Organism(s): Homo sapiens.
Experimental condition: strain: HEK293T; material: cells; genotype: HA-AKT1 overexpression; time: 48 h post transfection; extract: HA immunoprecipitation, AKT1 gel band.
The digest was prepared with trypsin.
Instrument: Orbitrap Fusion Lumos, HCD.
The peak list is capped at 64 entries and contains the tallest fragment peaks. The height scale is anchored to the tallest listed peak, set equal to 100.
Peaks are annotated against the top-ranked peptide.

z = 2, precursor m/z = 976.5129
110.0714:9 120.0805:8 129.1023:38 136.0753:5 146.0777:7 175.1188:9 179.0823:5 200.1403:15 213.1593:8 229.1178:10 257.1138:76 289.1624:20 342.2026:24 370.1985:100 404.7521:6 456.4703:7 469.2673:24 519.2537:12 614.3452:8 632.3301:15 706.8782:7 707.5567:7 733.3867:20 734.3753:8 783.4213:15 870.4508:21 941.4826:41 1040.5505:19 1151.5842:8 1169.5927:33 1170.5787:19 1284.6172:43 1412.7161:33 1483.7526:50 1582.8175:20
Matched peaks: 175.1188 y1 | 289.1624 y2 | 519.2537 y4 | 733.3867 y6 | 870.4508 y7 | 941.4826 y8 | 1040.5505 y9 | 1169.5927 y10 | 1284.6172 y11 | 1412.7161 y12 | 1483.7526 y13 | 1582.8175 y14 | 257.1138 b2 | 370.1985 b3 | 469.2673 b4 | 783.4213 b7 | 1151.5842 y10-H2O | 229.1178 a2 | 342.2026 a3 | 200.1403 internal AK | 213.1593 internal VI | 110.0714 Imm-H
Best match: [+27.9949]-EVIVAKDEVAHTLTENR
Assignment confidence: 90%
Modified residues: formylation on the N-terminus
Intensity explained: 81%
Bond coverage: 13 of 16
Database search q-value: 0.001
Protein: RAC-alpha serine/threonine-protein kinase (AKT1, P31749)
Protein positions: 184-200
Observed mass: 1951.011 Da
Order not shown by the fragments: E1-V2, T12-L13, T14-E15